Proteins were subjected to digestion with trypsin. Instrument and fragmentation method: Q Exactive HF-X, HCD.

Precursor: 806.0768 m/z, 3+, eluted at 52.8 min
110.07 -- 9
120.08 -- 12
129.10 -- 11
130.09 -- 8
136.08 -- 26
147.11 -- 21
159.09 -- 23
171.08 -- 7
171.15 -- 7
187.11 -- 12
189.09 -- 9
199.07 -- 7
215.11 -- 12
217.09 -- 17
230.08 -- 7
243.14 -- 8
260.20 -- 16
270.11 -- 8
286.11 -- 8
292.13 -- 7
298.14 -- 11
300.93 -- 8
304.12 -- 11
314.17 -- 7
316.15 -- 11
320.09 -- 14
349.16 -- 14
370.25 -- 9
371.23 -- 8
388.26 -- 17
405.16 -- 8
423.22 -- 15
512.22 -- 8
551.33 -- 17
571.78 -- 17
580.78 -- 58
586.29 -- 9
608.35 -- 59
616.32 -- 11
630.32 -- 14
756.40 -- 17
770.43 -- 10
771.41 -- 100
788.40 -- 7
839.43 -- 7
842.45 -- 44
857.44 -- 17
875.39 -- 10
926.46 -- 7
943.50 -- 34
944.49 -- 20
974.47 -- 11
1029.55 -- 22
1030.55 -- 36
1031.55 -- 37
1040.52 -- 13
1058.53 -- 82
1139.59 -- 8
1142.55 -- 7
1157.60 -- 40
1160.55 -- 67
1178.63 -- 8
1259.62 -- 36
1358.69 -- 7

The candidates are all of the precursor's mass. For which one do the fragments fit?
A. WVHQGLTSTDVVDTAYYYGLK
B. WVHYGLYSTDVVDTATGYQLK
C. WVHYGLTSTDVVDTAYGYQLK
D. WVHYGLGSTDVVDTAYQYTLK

Final answer: C, WVHYGLTSTDVVDTAYGYQLK. How many b and y ions match? 3 for A, 8 for B, 19 for C and 5 for D.

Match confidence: 0.99
Fragment matches: 110.07 (immonium H), 129.10 (y1-H2O), 130.09 (y1-NH3), 136.08 (immonium Y), 147.11 (y1), 159.09 (immonium W), 171.08 (int TS-H2O), 187.11 (int DV-CO), 189.09 (int TS), 199.07 (int TD-H2O), 215.11 (int DV), 217.09 (int TD), 260.20 (y2), 286.11 (int STD-H2O), 292.13 (int YQ), 298.14 (int TDV-H2O), 304.12 (int STD), 314.17 (int DVV), 316.15 (int TDV), 349.16 (int GYQ), 370.25 (y3-H2O), 371.23 (y3-NH3), 388.26 (y3), 405.16 (int TSTD), 423.22 (b3), 512.22 (int YGYQ), 551.33 (y4), 571.78 (b10-H2O(2+)), 580.78 (b10(2+)), 586.29 (b4), 608.35 (y5), 630.32 (b11(2+)), 756.40 (b6), 771.41 (y6), 839.43 (b7-H2O), 842.45 (y7), 857.44 (b7), 926.46 (b8-H2O), 943.50 (y8), 1040.52 (y9-H2O), 1058.53 (y9), 1139.59 (y10-H2O), 1142.55 (b10-H2O), 1157.60 (y10), 1160.55 (b10), 1259.62 (b11), 1358.69 (b12)